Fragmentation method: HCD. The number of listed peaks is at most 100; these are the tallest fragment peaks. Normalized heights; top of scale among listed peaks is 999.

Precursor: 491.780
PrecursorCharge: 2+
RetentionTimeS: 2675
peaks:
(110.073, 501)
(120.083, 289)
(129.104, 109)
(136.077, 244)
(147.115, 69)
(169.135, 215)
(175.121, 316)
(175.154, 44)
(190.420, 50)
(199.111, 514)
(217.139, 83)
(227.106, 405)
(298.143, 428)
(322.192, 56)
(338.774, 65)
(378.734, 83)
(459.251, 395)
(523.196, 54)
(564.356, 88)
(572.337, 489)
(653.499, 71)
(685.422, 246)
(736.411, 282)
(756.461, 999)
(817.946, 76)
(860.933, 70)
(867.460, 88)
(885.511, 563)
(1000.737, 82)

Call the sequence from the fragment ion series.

The neutral mass is 981.545 Da for the 2+ precursor at m/z 491.780.

From the C-terminus, the y series, with water plus one proton (19.018) as its origin:
y1 175.121: +156.103 = R
y2 322.192: +147.071 = F
y3 459.251: +137.059 = H
y4 572.337: +113.086 = L/I
y5 685.422: +113.085 = L/I
y6 756.461: +71.039 = A
y7 885.511: +129.050 = E
Taking the last y ion from MH+ leaves 97.04 = P

Start at 1.007 (a proton) and follow the b series from the N-terminus:
b2 227.106: +226.099 = a gap (could be E + P, in either order)
b3 298.143: +71.037 = A

The peptide in the match is PEALLHFR, at 981.540 Da by calculation. The steps do not tell L from I, so the letters chosen there are not shown by the ladders.

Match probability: 99%
Ion assignments:
* 175.121 = y1
* 322.192 = y2
* 459.251 = y3
* 572.337 = y4
* 685.422 = y5
* 756.461 = y6
* 378.734 = y6++
* 885.511 = y7
* 227.106 = b2
* 298.143 = b3
* 199.111 = a2
* 110.073 = Imm-H
* 120.083 = Imm-F